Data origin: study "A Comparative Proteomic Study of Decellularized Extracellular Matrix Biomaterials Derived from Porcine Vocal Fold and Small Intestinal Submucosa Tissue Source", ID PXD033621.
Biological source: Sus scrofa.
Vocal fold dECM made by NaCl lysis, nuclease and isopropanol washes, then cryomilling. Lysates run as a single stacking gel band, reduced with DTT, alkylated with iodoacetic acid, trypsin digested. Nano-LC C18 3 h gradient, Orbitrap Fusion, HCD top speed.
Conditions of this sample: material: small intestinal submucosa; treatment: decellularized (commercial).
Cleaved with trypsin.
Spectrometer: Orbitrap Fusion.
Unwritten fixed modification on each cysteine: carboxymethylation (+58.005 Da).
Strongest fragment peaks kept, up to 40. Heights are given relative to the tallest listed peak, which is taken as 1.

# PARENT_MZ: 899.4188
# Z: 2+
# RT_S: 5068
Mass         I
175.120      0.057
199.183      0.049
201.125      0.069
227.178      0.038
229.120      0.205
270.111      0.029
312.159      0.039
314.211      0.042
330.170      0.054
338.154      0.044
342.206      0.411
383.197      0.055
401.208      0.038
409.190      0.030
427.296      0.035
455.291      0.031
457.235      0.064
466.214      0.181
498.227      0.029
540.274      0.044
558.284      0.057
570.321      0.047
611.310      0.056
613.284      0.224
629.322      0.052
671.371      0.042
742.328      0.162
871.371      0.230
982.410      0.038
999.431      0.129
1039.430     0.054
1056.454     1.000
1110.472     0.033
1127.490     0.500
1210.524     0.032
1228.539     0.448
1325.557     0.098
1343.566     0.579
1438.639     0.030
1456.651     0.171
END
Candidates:
1. LDILDTAGQEEFGAM(+31.99)R	90%
Mods: dioxidation on M15
Chemical formula: C75H120N20O29S
Precursor mass error: -1.1 ppm
Cleavages seen: 14 of 15
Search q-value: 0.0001
Neutral mass: 1796.823 Da
Residues whose order the peaks leave open: L1-D2
Peaks accounted for:
175.120,y1
199.183,internal IL-CO
201.125,a2
227.178,internal IL
229.120,b2
312.159,internal LDT-H2O
314.211,a3
330.170,internal LDT
338.154,y2
342.206,b3
401.208,internal LDTA
409.190,y3
427.296,a4
455.291,b4
457.235,internal DILD
466.214,y4
570.321,b5
613.284,y5
671.371,b6
742.328,y6
871.371,y7
982.410,y8-NH3
999.431,y8
1039.430,y9-NH3
1056.454,y9
1110.472,y10-NH3
1127.490,y10
1210.524,y11-H2O
1228.539,y11
1325.557,y12-H2O
1343.566,y12
1438.639,y13-H2O
1456.651,y13